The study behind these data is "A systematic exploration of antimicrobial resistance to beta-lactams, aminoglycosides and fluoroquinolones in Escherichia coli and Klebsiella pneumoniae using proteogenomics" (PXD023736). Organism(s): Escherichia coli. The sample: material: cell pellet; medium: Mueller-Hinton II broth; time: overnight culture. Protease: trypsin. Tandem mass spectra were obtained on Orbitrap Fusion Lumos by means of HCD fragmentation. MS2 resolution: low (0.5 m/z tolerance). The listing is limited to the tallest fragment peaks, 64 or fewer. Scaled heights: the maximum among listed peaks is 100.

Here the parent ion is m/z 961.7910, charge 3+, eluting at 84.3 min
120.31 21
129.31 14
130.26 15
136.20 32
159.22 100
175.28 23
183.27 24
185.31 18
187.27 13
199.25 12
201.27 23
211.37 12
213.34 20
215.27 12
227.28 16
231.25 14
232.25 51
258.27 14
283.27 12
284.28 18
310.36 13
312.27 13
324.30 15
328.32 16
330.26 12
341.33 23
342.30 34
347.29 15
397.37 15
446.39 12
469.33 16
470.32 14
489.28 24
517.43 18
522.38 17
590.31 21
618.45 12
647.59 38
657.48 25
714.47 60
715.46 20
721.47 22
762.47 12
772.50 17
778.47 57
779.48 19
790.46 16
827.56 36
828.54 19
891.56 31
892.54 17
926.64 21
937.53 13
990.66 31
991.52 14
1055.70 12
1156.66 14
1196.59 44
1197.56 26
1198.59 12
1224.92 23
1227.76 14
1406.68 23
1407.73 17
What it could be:
1. TPEFDSLFSGDPIWATEVIGGM(+15.99)GLDGR 99%
PTMs: oxidation on M22
Formula: C128H191N31O43S
Precursor error: +2.7 ppm
Backbone bonds with an ion: 16 of 26
Protein's organism: Escherichia coli
Precursor neutral mass: 2882.351 Da
Order taken from the database: T1-P2, F4-D5, S6-L7, S9-D11, W14-E17, G21-M22, G23-L24
Assigned peaks: immonium W at 159.22, y8 at 778.47, y2 at 232.25, b11 at 1196.59, b12²⁺ at 647.59, y9 at 891.56, y10 at 990.66, b11+i at 1197.56, y1 at 175.28, b13 at 1406.68, y7 at 721.47, b5 at 590.31, immonium F at 120.31, y8+i at 779.48, y5 at 517.43, b13+i at 1407.73, y9+i at 892.54, b7-H2O at 772.50, b7 at 790.46, b3 at 328.32, y3 at 347.29, y10+i at 991.52, b8 at 937.53, a7 at 762.47, y3-NH3 at 330.26, y9²⁺ at 446.39, b2 at 199.25